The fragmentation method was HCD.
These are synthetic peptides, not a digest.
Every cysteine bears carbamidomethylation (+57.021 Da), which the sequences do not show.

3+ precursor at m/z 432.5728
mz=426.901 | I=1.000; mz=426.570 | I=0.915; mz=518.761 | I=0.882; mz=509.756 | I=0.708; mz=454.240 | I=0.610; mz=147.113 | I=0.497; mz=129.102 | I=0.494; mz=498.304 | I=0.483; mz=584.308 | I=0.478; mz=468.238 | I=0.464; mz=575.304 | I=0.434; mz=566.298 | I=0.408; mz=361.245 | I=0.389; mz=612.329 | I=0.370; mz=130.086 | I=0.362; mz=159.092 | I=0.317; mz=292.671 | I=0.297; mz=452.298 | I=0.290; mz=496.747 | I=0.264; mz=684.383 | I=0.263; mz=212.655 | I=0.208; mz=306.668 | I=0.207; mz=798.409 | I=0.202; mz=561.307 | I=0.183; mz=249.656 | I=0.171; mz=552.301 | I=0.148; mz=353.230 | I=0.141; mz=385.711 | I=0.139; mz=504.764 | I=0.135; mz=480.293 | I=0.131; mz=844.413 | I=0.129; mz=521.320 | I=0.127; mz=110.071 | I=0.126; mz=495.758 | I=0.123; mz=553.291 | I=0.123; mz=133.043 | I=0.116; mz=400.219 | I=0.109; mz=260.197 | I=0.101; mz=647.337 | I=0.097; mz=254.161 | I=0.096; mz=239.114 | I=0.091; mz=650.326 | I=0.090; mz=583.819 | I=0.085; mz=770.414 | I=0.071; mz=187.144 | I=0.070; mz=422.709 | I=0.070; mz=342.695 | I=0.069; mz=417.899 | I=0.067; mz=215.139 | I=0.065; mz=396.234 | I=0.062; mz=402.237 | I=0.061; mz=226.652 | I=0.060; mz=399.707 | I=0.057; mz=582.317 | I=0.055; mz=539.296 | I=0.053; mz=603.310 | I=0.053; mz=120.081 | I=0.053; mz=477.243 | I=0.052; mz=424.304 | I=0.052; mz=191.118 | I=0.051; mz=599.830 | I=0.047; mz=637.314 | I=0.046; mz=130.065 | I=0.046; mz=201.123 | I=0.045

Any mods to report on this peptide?
No reportable modification.

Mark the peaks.
147.113	y1
260.197	y2
361.245	y3
498.304	y4
249.656	y4 2+
684.383	y5
342.695	y5 2+
844.413	y6
422.709	y6 2+
599.830	y9 2+
400.219	y9 3+
254.161	b2
353.230	b3
452.298	b4
226.652	b4 2+
612.329	b5
306.668	b5 2+
798.409	b6
399.707	b6 2+
468.238	b7 2+
518.761	b8 2+
575.304	b9 2+
129.102	y1-H2O
130.086	y1-NH3
480.293	y4-H2O
509.756	b8-H2O 2+
566.298	b9-H2O 2+
424.304	a4
770.414	a6
426.570	p-H2O 3+
426.901	p-NH3 3+
187.144	int. TL-CO
215.139	int. TL
239.114	int. HT
110.071	Imm-H
133.043	Imm-C(cam)
159.092	Imm-W

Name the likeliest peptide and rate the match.
PRVVCWHTLK, almost certain, 99%